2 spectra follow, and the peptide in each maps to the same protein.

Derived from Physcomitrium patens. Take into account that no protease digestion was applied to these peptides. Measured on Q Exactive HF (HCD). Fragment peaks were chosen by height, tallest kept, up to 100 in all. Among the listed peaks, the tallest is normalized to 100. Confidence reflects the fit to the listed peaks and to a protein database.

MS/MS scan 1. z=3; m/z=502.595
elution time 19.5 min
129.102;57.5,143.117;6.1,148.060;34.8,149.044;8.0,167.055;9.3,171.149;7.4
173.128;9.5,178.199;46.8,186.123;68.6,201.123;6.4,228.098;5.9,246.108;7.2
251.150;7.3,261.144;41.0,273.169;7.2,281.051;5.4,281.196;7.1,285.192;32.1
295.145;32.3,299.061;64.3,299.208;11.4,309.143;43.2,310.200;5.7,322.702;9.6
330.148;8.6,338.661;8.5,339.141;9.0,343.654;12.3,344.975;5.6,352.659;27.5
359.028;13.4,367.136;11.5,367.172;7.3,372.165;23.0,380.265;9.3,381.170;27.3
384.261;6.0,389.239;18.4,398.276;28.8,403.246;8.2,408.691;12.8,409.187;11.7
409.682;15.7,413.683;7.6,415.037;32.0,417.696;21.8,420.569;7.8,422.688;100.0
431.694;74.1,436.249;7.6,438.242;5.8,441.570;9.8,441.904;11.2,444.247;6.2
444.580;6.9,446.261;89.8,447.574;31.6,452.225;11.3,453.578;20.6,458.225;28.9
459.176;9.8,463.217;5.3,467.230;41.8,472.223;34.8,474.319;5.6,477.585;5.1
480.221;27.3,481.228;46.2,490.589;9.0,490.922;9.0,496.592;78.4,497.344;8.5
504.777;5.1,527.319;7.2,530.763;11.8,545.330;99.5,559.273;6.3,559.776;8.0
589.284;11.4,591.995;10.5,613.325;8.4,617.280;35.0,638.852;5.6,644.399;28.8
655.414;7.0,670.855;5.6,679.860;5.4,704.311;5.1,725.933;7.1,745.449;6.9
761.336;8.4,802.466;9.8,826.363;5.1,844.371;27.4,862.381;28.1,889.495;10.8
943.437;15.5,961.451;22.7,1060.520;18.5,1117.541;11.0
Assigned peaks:
| m/z | ion |
|---|---|
| 148.060 | y1 |
| 173.128 | int. TV-CO |
| 186.123 | int. GK |
| 201.123 | int. TV |
| 228.098 | int. SGT-H2O |
| 246.108 | int. SGT |
| 251.150 | int. HI |
| 261.144 | y2 |
| 273.169 | y5++ |
| 285.192 | int. VGK |
| 299.208 | int. GKL |
| 309.143 | b6++ |
| 322.702 | y6++ |
| 339.141 | a4 |
| 343.654 | b7-H2O++ |
| 352.659 | b7++ |
| 367.136 | b4 |
| 372.165 | b8-H2O++ |
| 381.170 | b8++ |
| 384.261 | int. VVGK |
| 389.239 | y3 |
| 398.276 | int. VGKL |
| 422.688 | b9-H2O++ |
| 431.694 | b9++ |
| 436.249 | y9-H2O++ |
| 446.261 | y4 |
| 452.225 | a5 |
| 472.223 | b10-H2O++ |
| 480.221 | b5 |
| 481.228 | b10++ |
| 496.592 | p-H2O+++ |
| 504.777 | y10-H2O++ |
| 527.319 | y5-H2O |
| 530.763 | b11++ |
| 545.330 | y5 |
| 559.273 | b12++ |
| 559.776 | b12++ isotope |
| 589.284 | a6 |
| 617.280 | b6 |
| 638.852 | y12++ |
| 644.399 | y6 |
| 670.855 | b14-H2O++ |
| 679.860 | b14++ |
| 704.311 | b7 |
| 745.449 | y7 |
| 761.336 | b8 |
| 802.466 | y8 |
| 844.371 | b9-H2O |
| 862.381 | b9 |
| 889.495 | y9 |
| 943.437 | b10-H2O |
| 961.451 | b10 |
| 1060.520 | b11 |
| 1117.541 | b12 |
Top hit: GGDHIHSGTVVGKLE
Confidence: 99%

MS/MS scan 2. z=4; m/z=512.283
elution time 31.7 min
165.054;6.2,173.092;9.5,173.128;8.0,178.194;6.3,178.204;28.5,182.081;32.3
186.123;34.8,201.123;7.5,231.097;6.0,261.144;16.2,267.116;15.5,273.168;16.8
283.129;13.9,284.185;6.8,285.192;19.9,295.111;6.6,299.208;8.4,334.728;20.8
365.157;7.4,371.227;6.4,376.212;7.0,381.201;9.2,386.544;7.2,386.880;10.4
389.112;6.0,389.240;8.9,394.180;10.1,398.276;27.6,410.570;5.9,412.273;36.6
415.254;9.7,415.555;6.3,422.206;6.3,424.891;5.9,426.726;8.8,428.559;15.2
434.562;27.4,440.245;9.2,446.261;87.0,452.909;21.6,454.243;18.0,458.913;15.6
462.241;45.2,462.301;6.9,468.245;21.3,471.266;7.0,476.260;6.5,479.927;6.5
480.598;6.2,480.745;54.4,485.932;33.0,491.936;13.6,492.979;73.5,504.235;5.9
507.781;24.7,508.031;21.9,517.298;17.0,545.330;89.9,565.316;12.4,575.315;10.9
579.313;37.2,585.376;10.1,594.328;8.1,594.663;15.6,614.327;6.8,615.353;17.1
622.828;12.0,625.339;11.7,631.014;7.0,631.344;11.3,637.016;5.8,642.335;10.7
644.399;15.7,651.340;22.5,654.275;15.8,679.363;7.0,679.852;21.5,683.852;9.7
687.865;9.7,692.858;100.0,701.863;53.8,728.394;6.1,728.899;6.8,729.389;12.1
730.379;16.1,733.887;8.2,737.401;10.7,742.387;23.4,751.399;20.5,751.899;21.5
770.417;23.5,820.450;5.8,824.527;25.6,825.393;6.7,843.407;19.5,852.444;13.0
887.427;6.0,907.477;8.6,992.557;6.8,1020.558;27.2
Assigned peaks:
| m/z | ion |
|---|---|
| 173.128 | int. LS-CO |
| 186.123 | int. GK |
| 201.123 | int. LS |
| 261.144 | y2 |
| 273.168 | y5++ |
| 285.192 | int. VGK |
| 299.208 | int. GKL |
| 371.227 | y3-H2O |
| 386.544 | b11+++ |
| 386.880 | b11+++ isotope |
| 389.240 | y3 |
| 398.276 | int. VGKL |
| 415.555 | b12+++ |
| 434.562 | b13+++ |
| 446.261 | y4 |
| 454.243 | b9++ |
| 468.245 | b14+++ |
| 507.781 | p-H2O++++ |
| 508.031 | p-NH3++++ |
| 545.330 | y5 |
| 579.313 | b11++ |
| 622.828 | b12++ |
| 642.335 | b13-H2O++ |
| 644.399 | y6 |
| 651.340 | b13++ |
| 692.858 | b14-H2O++ |
| 701.863 | b14++ |
| 742.387 | b15-H2O++ |
| 751.399 | b15++ |
| 751.899 | b15++ isotope |
| 770.417 | b8 |
| 907.477 | b9 |
| 1020.558 | b10 |
Top hit: ALRLSGGDHIHSGTVVGKLE
Confidence: 99%

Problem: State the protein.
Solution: Ribulose bisphosphate carboxylase large chain (rbcL, P34915).

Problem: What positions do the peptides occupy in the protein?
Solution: ALRLSGGDHIHSGTVVGKLE (317-336), GGDHIHSGTVVGKLE (322-336).

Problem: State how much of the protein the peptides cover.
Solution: Of the 475 residues in the protein, the peptides cover 20, or 4%.